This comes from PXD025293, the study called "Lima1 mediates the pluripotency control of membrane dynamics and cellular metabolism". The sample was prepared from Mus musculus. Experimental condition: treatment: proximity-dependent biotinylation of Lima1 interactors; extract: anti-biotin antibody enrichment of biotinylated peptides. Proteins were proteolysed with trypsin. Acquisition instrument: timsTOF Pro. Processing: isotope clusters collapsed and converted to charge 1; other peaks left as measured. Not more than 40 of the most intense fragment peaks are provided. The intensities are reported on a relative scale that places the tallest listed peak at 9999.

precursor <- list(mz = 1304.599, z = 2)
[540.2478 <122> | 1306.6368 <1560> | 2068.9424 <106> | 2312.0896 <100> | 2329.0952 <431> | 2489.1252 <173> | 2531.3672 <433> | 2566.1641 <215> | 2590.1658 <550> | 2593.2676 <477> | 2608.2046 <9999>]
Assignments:
540.2478: y_4+
2068.9424: b_21+
2329.0952: b_23+ +FI
2489.1252: b_24+ +C[+57.0215]
2312.0896: b_23-NH3+
2608.2046: parent+
Best candidate: HTGPGILSM[+15.9949]ANAGPNTNGSQFFIC[+57.0215]T
How sure: 0.30
Other candidates: HTGP[+15.9949]GILSMANAGPNTNGSQFFIC[+57.0215]T, 0.25
Precursor neutral mass: 2607.183 Da